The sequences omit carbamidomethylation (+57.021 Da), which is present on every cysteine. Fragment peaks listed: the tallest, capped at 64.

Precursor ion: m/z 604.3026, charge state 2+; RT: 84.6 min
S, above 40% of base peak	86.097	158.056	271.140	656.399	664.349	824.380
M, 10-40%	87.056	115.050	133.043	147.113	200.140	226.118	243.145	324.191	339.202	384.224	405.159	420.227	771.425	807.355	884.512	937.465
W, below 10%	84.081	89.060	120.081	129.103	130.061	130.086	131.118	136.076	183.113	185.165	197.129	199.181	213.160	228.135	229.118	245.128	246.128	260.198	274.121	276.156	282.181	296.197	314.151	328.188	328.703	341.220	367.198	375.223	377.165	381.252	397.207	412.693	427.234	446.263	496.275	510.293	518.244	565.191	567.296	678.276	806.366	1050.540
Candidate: (carb)-NLLCPFCLK
Match probability: 99%
Formula: C53H86N14O14S2
Calculated mass: 1206.5889 Da
Share of listed intensity explained: 68%
Bond coverage: 8 of 8
Precursor neutral mass: 1206.591 Da
Stretches of unproven order: none
Peak assignments: 147.113 = y1 | 260.198 = y2 | 420.227 = y3 | 567.296 = y4 | 664.349 = y5 | 824.380 = y6 | 412.693 = y6++ | 937.465 = y7 | 1050.540 = y8 | 158.056 = b1 | 271.140 = b2 | 384.224 = b3 | 129.103 = y1-H2O | 130.086 = y1-NH3 | 807.355 = y6-NH3 | 367.198 = b3-NH3 | 130.061 = a1 | 243.145 = a2 | 245.128 = internal PF | 246.128 = internal LC-CO | 274.121 = internal LC | 405.159 = internal CPF | 518.244 = internal LCPF | 565.191 = internal CPFC | 84.081 = immonium K-NH3 | 86.097 = immonium L/I | 87.056 = immonium N | 120.081 = immonium F | 133.043 = immonium C(cam)

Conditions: The analysed material came from Homo sapiens. Recorded for this sample: strain: U2OS; treatment: hydroxyurea; time: 24 h; extract: His10-SUMO-2 conjugate purification (denaturing). Peptides were generated by digestion with trypsin. Fragmentation used: HCD.